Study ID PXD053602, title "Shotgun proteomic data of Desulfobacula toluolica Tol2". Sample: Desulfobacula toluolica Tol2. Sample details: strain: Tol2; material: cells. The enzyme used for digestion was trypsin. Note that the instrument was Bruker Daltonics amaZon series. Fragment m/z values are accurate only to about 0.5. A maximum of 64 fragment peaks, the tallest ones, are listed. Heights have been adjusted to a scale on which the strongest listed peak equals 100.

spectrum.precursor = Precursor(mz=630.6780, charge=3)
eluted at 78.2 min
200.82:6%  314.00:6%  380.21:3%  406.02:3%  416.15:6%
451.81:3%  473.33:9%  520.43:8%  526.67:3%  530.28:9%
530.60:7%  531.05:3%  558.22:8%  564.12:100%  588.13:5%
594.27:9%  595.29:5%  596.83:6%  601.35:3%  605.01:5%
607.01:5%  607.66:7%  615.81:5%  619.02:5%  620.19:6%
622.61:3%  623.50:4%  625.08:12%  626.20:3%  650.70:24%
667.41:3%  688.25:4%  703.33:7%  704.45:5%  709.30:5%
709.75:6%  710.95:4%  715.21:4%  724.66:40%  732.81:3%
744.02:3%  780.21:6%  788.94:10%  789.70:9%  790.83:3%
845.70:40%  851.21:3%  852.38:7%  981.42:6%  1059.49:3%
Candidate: AELEFLKVEKDDQVAR - confident
Molecular formula: C83H136N22O28; Calculated mass: 1888.9894 Da; Error: +12.0 ppm; Explained intensity: 59%; Backbone bonds with an ion: 6 of 15; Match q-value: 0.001; Source protein: Enoyl-CoA hydratase/isomerase related to dienoyl-CoA hydratase (TOL2_C38220, K0NPB9); Taxon: Desulfobacula toluolica; Measured neutral mass: 1889.012 Da; Order taken from the database: A1-E2, L6-D11, Q13-R16
Ions assigned:
  314.00 b3+
  473.33 y4+
  530.28 y9++ or b9++
  564.12 y14+++
  588.13 y5+
  594.27 y10++ or b10++
  625.08 precursor-H2O+++
  650.70 y11++
  709.30 b12++
  724.66 y12++
  788.94 y13++
  845.70 y14++